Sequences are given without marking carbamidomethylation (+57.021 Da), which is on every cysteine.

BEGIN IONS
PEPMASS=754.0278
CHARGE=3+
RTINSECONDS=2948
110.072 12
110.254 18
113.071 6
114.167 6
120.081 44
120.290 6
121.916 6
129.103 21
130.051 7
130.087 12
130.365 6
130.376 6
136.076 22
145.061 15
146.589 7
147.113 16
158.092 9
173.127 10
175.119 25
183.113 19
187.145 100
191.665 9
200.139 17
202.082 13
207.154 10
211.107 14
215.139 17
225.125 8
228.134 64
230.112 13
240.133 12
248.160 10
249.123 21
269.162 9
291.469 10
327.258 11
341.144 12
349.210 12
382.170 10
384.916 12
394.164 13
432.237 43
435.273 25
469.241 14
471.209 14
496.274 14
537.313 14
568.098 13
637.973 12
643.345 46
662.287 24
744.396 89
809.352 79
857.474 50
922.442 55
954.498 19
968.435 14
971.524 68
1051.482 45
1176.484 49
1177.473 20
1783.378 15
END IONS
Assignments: {"110.072": "H immonium", "120.081": "F immonium", "129.103": "y(1)-H2O", "130.087": "y(1)-NH3", "136.076": "Y immonium", "145.061": "b(2)", "147.113": "y(1)", "202.082": "b(3)", "240.133": "y(4)-NH3++", "248.160": "y(2)", "349.210": "y(3)", "496.274": "y(4)", "643.345": "y(5)", "744.396": "y(6)", "857.474": "y(7)", "954.498": "y(8)-NH3", "971.524": "y(8)", "1176.484": "b(12)"}
Candidate: SGGGTVYHDMGNINLTFFTTK, high
PTMs: none | Elemental formula: C100H150N26O32S | Share of listed intensity explained: 38% | Cleavages seen: 11 of 20 | Protein match: Lipoyl amidotransferase LIPT1, mitochondrial (LIPT1, Q9Y234) | Position in protein: 101-121 | Precursor neutral mass: 2259.062 Da | Order not fixed by the main ion series: S1-G2, G4-N12

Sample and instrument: The sample was taken from Homo sapiens. Digestion of the proteins employed trypsin. The data were collected using HCD fragmentation.